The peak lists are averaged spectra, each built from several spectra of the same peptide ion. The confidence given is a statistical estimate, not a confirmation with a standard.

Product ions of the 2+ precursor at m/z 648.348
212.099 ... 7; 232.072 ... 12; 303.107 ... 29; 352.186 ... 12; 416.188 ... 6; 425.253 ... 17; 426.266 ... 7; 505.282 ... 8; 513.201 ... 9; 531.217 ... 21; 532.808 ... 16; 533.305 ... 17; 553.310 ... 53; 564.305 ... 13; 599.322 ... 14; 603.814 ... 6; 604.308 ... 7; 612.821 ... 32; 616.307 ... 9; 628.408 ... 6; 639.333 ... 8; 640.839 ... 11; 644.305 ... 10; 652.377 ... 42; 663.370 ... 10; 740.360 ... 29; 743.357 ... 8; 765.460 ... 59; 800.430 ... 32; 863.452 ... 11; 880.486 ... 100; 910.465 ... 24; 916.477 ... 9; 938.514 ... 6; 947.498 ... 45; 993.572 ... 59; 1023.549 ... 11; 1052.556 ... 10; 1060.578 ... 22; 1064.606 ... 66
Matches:
- AC(+57.02)ALDLVQHIR (prob. 99%)
Explained intensity: 68%
Residues the ladder does not order: H9-R11
Labelled peaks:
- y7, 880.486
- y9, 1064.606
- y6, 765.460
- y8, 993.572
- y4, 553.310
- y5, 652.377
- y10 2+, 612.821
- b3, 303.107
- b5, 531.217
- y3, 425.253
- y9 2+ isotope, 533.305
- y9 2+, 532.808
- b2, 232.072
- y7-NH3, 863.452
- b6, 644.305
- a6, 616.307
- b5-H2O, 513.201
- precursor-H2O 2+, 639.333
- b7, 743.357
- y10-NH3 2+, 604.308
- b4, 416.188
- y10-H2O 2+, 603.814

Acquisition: Taxonomy: Zea mays. Fragmentation used: CID.